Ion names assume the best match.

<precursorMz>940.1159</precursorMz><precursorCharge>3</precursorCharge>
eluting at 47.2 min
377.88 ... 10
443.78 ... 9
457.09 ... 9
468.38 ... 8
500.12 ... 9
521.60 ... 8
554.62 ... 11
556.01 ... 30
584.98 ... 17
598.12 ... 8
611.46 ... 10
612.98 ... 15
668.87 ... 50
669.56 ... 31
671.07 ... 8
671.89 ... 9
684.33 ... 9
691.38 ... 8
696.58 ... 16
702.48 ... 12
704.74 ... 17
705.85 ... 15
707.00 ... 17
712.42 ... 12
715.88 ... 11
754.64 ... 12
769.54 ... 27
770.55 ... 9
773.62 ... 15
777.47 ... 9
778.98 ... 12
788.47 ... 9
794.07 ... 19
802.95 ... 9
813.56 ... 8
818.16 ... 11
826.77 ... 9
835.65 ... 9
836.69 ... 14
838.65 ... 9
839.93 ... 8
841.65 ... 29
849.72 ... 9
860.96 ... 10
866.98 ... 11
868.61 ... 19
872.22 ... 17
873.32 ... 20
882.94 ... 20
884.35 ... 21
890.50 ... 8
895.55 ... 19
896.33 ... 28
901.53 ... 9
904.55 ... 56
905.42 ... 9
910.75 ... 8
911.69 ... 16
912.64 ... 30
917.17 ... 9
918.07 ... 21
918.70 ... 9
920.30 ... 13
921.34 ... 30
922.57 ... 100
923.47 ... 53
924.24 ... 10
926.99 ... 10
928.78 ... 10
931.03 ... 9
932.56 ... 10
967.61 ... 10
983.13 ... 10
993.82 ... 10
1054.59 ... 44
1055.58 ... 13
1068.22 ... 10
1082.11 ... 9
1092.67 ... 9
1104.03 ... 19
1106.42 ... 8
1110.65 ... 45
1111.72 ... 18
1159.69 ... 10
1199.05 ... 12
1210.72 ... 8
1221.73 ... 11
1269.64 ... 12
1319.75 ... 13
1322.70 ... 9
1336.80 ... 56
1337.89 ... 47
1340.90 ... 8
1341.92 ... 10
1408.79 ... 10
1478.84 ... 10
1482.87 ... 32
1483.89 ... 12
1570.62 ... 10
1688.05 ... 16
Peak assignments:
769.54 y(7)
1110.65 y(10)
556.01 y(10)++
1336.80 y(12)
668.87 y(12)++
704.74 y(13)++
1478.84 y(14)
839.93 y(16)++
904.55 y(17)++
1104.03 y(21)++
712.42 b(6)
841.65 b(7)
912.64 b(8)
457.09 b(8)++
1269.64 b(11)
671.07 b(12)++
1482.87 b(14)
1092.67 y(10)-H2O
1221.73 y(11)-H2O
1319.75 y(12)-NH3
1322.70 b(12)-H2O
813.56 a(7)
770.55 y(7) isotope
1111.72 y(10) isotope
1337.89 y(12) isotope
1483.89 b(14) isotope
Rank 1: [-17.0265]-QKDEEVEAVEEAAAPEPEDQPTPAKK
Certainty: near certain
Chemical formula: C120H188N30O48
Precursor error: +2.4 ppm
Explained intensity: 35%
Backbone bonds with an ion: 12 of 25
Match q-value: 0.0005

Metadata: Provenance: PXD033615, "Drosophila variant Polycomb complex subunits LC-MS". The sample was sourced from Drosophila melanogaster. Sample conditions: material: embryo nuclear extract; time: 12 to 24 h embryos; treatment: bait Ez and Jarid2 (split-tag); genotype: split-tag transgenic line; method: split-tag affinity purification. The protease used was trypsin. Frag. method: CID. Fragment tolerance: 0.5 m/z.